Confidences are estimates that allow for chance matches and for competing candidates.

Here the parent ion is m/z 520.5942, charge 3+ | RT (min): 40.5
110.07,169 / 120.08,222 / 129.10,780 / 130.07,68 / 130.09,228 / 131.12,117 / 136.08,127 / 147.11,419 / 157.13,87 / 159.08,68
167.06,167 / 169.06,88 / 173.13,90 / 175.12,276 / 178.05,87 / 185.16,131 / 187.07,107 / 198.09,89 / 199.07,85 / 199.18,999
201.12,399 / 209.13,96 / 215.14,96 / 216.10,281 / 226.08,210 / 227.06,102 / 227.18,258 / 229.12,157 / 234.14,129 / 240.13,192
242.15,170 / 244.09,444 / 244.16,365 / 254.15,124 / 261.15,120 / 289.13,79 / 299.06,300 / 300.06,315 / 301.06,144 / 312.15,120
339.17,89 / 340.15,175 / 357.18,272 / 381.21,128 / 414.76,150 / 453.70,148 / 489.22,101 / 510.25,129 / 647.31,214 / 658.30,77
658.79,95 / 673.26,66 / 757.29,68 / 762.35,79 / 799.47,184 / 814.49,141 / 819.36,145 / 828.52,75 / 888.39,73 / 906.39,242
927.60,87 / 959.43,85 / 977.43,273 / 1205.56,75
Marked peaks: 110.07 -> immonium H, 120.08 -> immonium F, 129.10 -> y1-H2O, 130.09 -> y1-NH3, 147.11 -> y1, 198.09 -> internal ASG-H2O, 199.18 -> a2, 216.10 -> internal ASG, 227.18 -> b2, 234.14 -> y2, 357.18 -> internal LQD, 381.21 -> y3, 453.70 -> y8++, 489.22 -> y9++, 510.25 -> y4, 647.31 -> y5, 658.30 -> y12-H2O++, 658.79 -> y12-NH3++, 762.35 -> y6, 819.36 -> y7, 888.39 -> y8-H2O, 906.39 -> y8, 959.43 -> y9-H2O, 977.43 -> y9, 1205.56 -> y11
ID: ILQDIASGN[+0.9840]HEFSK
Probability correct: 99%
Close rivals: n/a
Modifications: deamidation on N9; Theoretical neutral mass: 1558.7627 Da; Precursor mass error: -1.3 ppm; Bond coverage: 11 of 13; Protein: NADH-ubiquinone oxidoreductase 75 kDa subunit, mitochondrial (Ndufs1, Q66HF1); Protein positions: 451-464; Stretches of unproven order: D4-I5

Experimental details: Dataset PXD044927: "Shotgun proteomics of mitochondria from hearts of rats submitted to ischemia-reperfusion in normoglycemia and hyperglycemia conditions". The sample originates from Rattus norvegicus. Recorded for this sample: material: cardiac mitochondria; treatment: ex vivo ischemia-reperfusion; medium: hyperglycemic Krebs-Henseleit buffer. The enzyme used for digestion was trypsin. Acquisition was done on Q Exactive HF.